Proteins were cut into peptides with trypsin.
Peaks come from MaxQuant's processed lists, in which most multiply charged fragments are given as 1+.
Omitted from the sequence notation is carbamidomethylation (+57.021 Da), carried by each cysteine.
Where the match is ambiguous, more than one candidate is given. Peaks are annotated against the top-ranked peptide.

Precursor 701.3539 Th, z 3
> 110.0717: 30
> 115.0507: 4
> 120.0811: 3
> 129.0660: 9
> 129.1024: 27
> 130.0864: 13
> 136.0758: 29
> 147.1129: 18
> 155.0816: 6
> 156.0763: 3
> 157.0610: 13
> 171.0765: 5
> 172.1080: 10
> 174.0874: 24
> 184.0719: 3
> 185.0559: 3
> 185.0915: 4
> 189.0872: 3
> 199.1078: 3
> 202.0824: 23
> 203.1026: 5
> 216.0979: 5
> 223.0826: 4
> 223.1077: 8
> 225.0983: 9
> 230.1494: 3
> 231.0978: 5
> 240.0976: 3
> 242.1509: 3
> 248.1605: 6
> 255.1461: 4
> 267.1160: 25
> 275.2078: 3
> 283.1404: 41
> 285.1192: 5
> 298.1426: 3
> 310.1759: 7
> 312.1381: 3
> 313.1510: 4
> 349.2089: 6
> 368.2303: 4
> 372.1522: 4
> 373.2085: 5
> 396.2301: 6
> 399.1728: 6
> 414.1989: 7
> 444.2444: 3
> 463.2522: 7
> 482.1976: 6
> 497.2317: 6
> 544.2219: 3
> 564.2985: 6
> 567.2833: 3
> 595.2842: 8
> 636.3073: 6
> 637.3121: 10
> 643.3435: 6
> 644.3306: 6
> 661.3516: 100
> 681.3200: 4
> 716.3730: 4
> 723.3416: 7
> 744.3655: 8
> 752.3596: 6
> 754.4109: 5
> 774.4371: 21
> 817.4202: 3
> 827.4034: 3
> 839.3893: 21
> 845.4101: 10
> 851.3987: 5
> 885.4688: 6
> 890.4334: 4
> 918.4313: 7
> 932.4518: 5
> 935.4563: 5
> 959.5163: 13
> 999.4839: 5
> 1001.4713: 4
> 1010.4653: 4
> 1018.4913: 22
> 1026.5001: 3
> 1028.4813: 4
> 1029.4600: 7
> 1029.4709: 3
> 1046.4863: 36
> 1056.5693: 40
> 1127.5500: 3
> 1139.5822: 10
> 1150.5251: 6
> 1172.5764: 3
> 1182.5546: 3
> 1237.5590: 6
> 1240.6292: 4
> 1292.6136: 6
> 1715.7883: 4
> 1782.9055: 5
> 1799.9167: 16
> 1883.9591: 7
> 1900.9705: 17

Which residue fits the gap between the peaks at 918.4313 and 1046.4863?
They sit 128.0550 apart, and that matches glutamine (Q) (residue mass 128.0586).

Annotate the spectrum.
y1-18 at 129.1024, y1-17 at 130.0864, y1 at 147.1129, internal PG at 155.0816, internal ST-18 at 171.0765, a2 at 174.0874, b2-18 at 184.0719, b2-17 at 185.0559, internal PS at 185.0915, internal ST at 189.0872, internal PT at 199.1078, b2 at 202.0824, internal TT at 203.1026, internal SQ at 216.0979, y2-18 at 230.1494, internal QL at 242.1509, y2 at 248.1605, internal QPG at 283.1404, b3-18 at 285.1192, internal SQP at 313.1510, y3 at 349.2089, b4-18 at 372.1522, internal PGQL at 396.2301, internal PTNT at 414.1989, y4 at 463.2522, internal PSSQP at 497.2317, y5 at 564.2985, y6-18 at 643.3435, y6-17 at 644.3306, y6 at 661.3516, a7 at 716.3730, b7 at 744.3655, y7 at 774.4371, y8-17 at 885.4688, a9 at 890.4334, b9 at 918.4313, y9 at 959.5163, a10 at 1018.4913, b10-18 at 1028.4813, b10-17 at 1029.4600, b10-18 M+1 at 1029.4709, b10 at 1046.4863, y10 at 1056.5693, b12-18 at 1182.5546, y17-17 at 1782.9055, y17 at 1799.9167, y18-17 at 1883.9591, y18 at 1900.9705

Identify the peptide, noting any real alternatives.
NSTSTRPSSQPGQLPTNTTK (0.99)

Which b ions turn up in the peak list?
b2, b7, b9 and b10.